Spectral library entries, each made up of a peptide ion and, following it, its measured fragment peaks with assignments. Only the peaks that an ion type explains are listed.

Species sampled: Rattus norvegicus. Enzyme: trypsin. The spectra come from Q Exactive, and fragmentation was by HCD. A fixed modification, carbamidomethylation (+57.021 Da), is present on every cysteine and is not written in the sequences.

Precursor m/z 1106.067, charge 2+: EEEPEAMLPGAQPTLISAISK
{199.1080, 3%} = int(PT)
{201.0882, 2%} = int(EA)
{209.0919, 1%} = int(EP-H2O)
{227.1028, 15%} = int(EP)
{231.0976, 1%} = a2
{234.1450, 4%} = y2
{241.0818, 3%} = b2-H2O
{259.0918, 4%} = b2
{298.1395, 27%} = int(PEA)
{332.1275, 1%} = int(EAM)
{338.1353, 3%} = int(EEP-H2O)
{347.2290, 1%} = y3
{354.1768, 6%} = int(PGAQ)
{356.1464, 2%} = int(EEP)
{370.1267, 2%} = b3-H2O
{388.1345, 4%} = b3
{418.2667, 2%} = y4
{425.2774, 1%} = int(PTLI)
{427.1848, 2%} = int(EPEA)
{429.1794, 14%} = int(PEAM)
{467.1783, 2%} = b4-H2O
{485.1922, 1%} = b4
{505.2970, 7%} = y5
{542.2637, 9%} = int(PEAML)
{596.2173, 5%} = b5-H2O
{618.3834, 4%} = y6
{641.8731, 2%} = y13^2
{667.2581, 8%} = b6-H2O
{685.2659, 8%} = b6
{788.3075, 1%} = a7
{798.3063, 3%} = b7-H2O
{816.3057, 12%} = b7
{901.3971, 2%} = a8
{911.3802, 1%} = b8-H2O
{912.5007, 2%} = y18^2
{929.3876, 12%} = b8
{929.5708, 15%} = y9
{1040.6035, 3%} = y10-NH3
{1057.6298, 4%} = y10
{1128.6525, 2%} = y11
{1185.6807, 5%} = y12
{1264.7272, 3%} = y13-H2O
{1265.7152, 2%} = y13-NH3
{1282.7363, 100%} = y13
{1395.8193, 16%} = y14
{1526.8649, 6%} = y15
{1597.8790, 2%} = y16
{1823.9929, 2%} = y18
Est. probability: 99%